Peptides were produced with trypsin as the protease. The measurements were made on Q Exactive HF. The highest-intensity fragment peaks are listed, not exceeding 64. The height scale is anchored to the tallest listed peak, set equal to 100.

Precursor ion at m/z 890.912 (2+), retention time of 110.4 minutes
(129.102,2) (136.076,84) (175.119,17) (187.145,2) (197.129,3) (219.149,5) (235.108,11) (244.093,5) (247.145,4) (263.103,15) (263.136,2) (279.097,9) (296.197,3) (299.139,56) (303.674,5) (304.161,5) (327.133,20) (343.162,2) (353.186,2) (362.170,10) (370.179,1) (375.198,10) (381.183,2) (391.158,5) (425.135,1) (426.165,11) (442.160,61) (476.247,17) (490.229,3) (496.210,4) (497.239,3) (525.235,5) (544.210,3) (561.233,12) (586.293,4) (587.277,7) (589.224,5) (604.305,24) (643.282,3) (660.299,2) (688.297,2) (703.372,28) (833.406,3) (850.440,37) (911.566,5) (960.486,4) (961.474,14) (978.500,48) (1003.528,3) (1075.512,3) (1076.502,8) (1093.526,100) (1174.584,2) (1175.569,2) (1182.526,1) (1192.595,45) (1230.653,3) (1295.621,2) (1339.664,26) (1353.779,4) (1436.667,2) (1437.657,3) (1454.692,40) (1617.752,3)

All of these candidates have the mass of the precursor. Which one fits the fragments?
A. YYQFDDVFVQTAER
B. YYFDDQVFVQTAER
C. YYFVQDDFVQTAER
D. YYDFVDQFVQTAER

Best fit: D

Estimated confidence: 0.99
Interpreted peaks: [(136.076, "imm Y"), (175.119, "y1"), (219.149, "int(FV-CO)"), (235.108, "int(DF-CO)"), (244.093, "int(DQ)"), (247.145, "int(FV)"), (263.103, "int(DF)"), (279.097, "int(YD)"), (299.139, "a2"), (304.161, "y2"), (327.133, "b2"), (343.162, "int(VDQ)"), (362.170, "int(DFV)"), (375.198, "y3"), (391.158, "int(DQF)"), (426.165, "int(YDF)"), (442.160, "b3"), (476.247, "y4"), (490.229, "int(FVDQ)"), (525.235, "int(YDFV)"), (561.233, "a4"), (586.293, "y5-H2O"), (587.277, "y5-NH3"), (589.224, "b4"), (604.305, "y5"), (660.299, "a5"), (688.297, "b5"), (703.372, "y6"), (850.440, "y7"), (960.486, "y8-H2O"), (961.474, "y8-NH3"), (978.500, "y8"), (1075.512, "y9-H2O"), (1076.502, "y9-NH3"), (1093.526, "y9"), (1174.584, "y10-H2O"), (1175.569, "y10-NH3"), (1192.595, "y10"), (1339.664, "y11"), (1436.667, "y12-H2O"), (1437.657, "y12-NH3"), (1454.692, "y12"), (1617.752, "y13")]